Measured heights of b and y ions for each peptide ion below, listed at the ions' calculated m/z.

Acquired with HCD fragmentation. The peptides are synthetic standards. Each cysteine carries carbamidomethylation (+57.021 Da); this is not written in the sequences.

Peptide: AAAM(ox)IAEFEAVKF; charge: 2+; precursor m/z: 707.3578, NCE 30
143.081(43) "b(2)"
166.086(41) "y(1)"
214.119(66) "b(3)"
294.181(100) "y(2)"
361.154(43) "b(4)"
393.250(17) "y(3)"
464.287(22) "y(4)"
474.238(13) "b(5)"
545.275(13) "b(6)"
593.329(14) "y(5)"
624.818(4) "b(12)^2+"
636.321(5) "y(11)^2+"
740.398(23) "y(6)"
821.386(5) "b(8)"
869.440(42) "y(7)"
940.477(47) "y(8)"
950.429(10) "b(9)"
1021.466(9) "b(10)"
1053.562(26) "y(9)"
1120.534(4) "b(11)"
1200.597(13) "y(10)"
1271.634(11) "y(11)"

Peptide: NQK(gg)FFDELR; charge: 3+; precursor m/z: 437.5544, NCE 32
175.119(26) "y(1)"
243.109(13) "b(2)"
266.640(2) "y(4)^2+"
288.203(55) "y(2)"
316.661(1) "b(4)^2+"
340.174(1) "y(5)^2+"
417.246(52) "y(3)"
485.247(15) "b(3)"
532.273(100) "y(4)"
534.777(1) "y(7)^2+"
632.315(8) "b(4)"
679.341(59) "y(5)"
826.409(29) "y(6)"

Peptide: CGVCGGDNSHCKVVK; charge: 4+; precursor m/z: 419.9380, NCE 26
147.113(27) "y(1)"
218.059(24) "b(2)"
246.181(16) "y(2)"
317.128(69) "b(3)"
345.250(3) "y(3)"
362.850(6) "y(9)^3+"
381.857(17) "y(10)^3+"
385.721(15) "y(6)^2+"
400.865(5) "y(11)^3+"
429.237(17) "y(7)^2+"
454.208(10) "y(12)^3+"
477.158(13) "b(4)"
486.258(46) "y(8)^2+"
534.180(15) "b(5)"
543.772(53) "y(9)^2+"
572.282(63) "y(10)^2+"
600.793(100) "y(11)^2+"
633.375(6) "y(5)"
680.808(4) "y(12)^2+"

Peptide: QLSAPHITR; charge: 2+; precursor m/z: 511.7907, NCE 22
175.119(5) "y(1)"
242.150(42) "b(2)"
276.167(13) "y(2)"
312.185(23) "y(5)^2+"
329.182(8) "b(3)"
347.703(3) "y(6)^2+"
389.251(7) "y(3)"
391.219(12) "y(7)^2+"
400.219(9) "b(4)"
447.761(8) "y(8)^2+"
526.310(5) "y(4)"
623.362(67) "y(5)"
634.331(2) "b(6)"
694.399(15) "y(6)"
747.415(3) "b(7)"
781.432(100) "y(7)"
848.462(1) "b(8)"
894.516(4) "y(8)"

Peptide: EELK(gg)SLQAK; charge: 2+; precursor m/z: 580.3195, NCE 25
147.113(17) "y(1)"
218.150(31) "y(2)"
259.092(29) "b(2)"
346.208(18) "y(3)"
372.177(7) "b(3)"
394.735(13) "y(6)^2+"
451.277(63) "y(7)^2+"
459.293(15) "y(4)"
515.798(4) "y(8)^2+"
546.325(100) "y(5)"
614.314(9) "b(4)"
788.462(43) "y(6)"
901.547(34) "y(7)"
942.489(9) "b(7)"
1013.526(8) "b(8)"

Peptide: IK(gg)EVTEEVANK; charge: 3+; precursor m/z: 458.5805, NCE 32
147.113(29) "y(1)"
216.134(6) "y(4)^2+"
243.140(10) "b(3)^2+"
261.156(57) "y(2)"
332.193(100) "y(3)"
343.198(7) "b(5)^2+"
356.229(11) "b(2)"
395.701(3) "y(7)^2+"
407.719(2) "b(6)^2+"
431.261(73) "y(4)"
485.272(38) "b(3)"
560.304(71) "y(5)"
584.340(43) "b(4)"
630.825(3) "y(10)^2+"
685.388(19) "b(5)"
689.346(45) "y(6)"
790.394(15) "y(7)"
814.430(17) "b(6)"
889.463(4) "y(8)"
943.473(12) "b(7)"

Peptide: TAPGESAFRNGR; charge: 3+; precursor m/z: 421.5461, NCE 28
173.092(11) "b(2)"
175.119(2) "y(1)"
404.215(8) "y(7)^2+"
468.736(7) "y(8)^2+"
497.247(47) "y(9)^2+"
545.773(100) "y(10)^2+"
581.292(3) "y(11)^2+"

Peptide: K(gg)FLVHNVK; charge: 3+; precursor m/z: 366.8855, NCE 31
147.113(28) "y(1)"
246.181(10) "y(2)"
249.145(24) "y(4)^2+"
298.679(12) "y(5)^2+"
355.221(16) "y(6)^2+"
360.224(51) "y(3)"
370.216(11) "b(5)^2+"
390.214(4) "b(2)"
428.756(23) "y(7)^2+"
497.283(100) "y(4)"
503.298(9) "b(3)"
596.352(63) "y(5)"
602.366(2) "b(4)"
709.436(37) "y(6)"
739.425(4) "b(5)"
856.504(25) "y(7)"

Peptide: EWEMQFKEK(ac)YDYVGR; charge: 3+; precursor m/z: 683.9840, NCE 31
175.119(10) "y(1)"
232.140(28) "y(2)"
316.129(16) "b(2)"
331.209(23) "y(3)"
445.172(3) "b(3)"
471.738(3) "y(7)^2+"
494.272(85) "y(4)"
600.306(65) "y(9)^2+"
609.299(71) "y(5)"
673.841(100) "y(10)^2+"
737.870(36) "y(11)^2+"
772.362(87) "y(6)"
803.390(93) "y(12)^2+"
867.911(91) "y(13)^2+"
942.468(53) "y(7)"
960.951(7) "y(14)^2+"
1071.510(77) "y(8)"
1108.477(8) "b(8)"
1199.605(27) "y(9)"
1346.674(23) "y(10)"

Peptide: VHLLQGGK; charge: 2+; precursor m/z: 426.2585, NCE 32
147.113(10) "y(1)"
204.134(6) "y(2)"
237.135(65) "b(2)"
261.156(29) "y(3)"
350.219(18) "b(3)"
376.724(100) "y(7)^2+"
389.214(15) "y(4)"
463.303(2) "b(4)"
502.298(34) "y(5)"
615.382(69) "y(6)"
752.441(6) "y(7)"

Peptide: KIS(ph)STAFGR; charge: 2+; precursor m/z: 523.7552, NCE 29
175.119(24) "y(1)"
232.140(15) "y(2)"
242.186(67) "b(2)"
379.209(16) "y(3)"
450.246(25) "y(4)"
459.708(4) "y(8)^2+"
551.294(35) "y(5)"
638.326(100) "y(6)"
668.302(5) "b(6)"
805.324(65) "y(7)"
918.408(9) "y(8)"

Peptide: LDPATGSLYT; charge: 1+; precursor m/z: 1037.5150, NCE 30
283.129(21) "y(2)"
397.208(28) "b(4)"
498.256(38) "b(5)"
555.277(33) "b(6)"
641.314(24) "y(6)"
642.309(99) "b(7)"
755.393(100) "b(8)"
809.404(80) "y(8)"
918.457(31) "b(9)"

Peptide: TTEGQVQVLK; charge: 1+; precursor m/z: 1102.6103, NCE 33
147.113(14) "y(1)"
203.103(12) "b(2)"
260.197(26) "y(2)"
332.145(15) "b(3)"
359.265(28) "y(3)"
389.167(11) "b(4)"
487.324(100) "y(4)"
517.225(72) "b(5)"
586.392(58) "y(5)"
616.294(89) "b(6)"
714.451(9) "y(6)"
744.352(61) "b(7)"
771.472(42) "y(7)"
843.421(57) "b(8)"
900.515(18) "y(8)"
956.505(11) "b(9)"
1001.563(8) "y(9)"